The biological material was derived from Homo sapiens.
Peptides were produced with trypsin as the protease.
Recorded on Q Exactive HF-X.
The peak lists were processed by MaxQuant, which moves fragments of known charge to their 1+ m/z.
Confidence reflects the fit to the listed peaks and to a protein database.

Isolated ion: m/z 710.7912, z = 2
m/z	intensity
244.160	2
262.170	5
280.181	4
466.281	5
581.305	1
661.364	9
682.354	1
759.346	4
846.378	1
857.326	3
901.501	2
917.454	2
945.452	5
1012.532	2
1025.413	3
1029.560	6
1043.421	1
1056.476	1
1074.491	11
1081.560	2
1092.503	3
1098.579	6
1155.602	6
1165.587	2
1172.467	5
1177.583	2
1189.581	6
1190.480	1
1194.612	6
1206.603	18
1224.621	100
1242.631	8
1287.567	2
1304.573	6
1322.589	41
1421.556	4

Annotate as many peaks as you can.
280.181: y(2) | 466.281: y(4) | 581.305: y(5) | 682.354: y(6) | 901.501: y(8) | 1029.560: y(9) | 262.170: y(2)-H2O | 1012.532: y(9)-NH3 | 1098.579: y(10)-H3PO4 | 1155.602: y(11)-H3PO4 | 857.326: b(8)-H3PO4 | 1043.421: b(10)-H3PO4 | 1172.467: b(11)-H3PO4

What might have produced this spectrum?
S[+79.9663]GS[+79.9663]QGR[+6.0201]TDSVEK[+4.0251] 99%

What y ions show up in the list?
y2, y4, y5, y6, y8 and y9.